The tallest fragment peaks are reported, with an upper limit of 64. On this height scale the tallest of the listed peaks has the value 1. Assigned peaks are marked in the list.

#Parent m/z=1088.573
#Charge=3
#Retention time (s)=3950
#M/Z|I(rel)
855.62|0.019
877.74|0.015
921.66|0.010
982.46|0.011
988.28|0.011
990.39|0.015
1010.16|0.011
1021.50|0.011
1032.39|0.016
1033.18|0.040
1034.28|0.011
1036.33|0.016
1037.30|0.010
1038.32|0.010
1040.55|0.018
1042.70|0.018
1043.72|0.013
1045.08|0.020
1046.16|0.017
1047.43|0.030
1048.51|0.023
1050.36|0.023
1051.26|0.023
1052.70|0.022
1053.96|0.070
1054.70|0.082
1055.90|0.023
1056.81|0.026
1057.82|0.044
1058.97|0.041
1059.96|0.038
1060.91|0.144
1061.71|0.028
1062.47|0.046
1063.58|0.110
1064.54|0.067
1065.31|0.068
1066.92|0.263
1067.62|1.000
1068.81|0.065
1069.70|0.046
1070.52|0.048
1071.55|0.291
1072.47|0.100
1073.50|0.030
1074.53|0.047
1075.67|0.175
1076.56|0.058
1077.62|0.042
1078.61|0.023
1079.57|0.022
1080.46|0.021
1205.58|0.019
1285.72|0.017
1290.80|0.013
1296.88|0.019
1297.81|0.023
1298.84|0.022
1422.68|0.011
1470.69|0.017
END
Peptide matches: unknown

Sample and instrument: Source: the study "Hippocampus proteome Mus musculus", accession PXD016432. The specimen is from Mus musculus. The digesting enzyme was trypsin. For these measurements the instrument was Orbitrap Fusion ETD and fragmentation was done by CID. Fragment masses are of low resolution, good to about 0.5 m/z.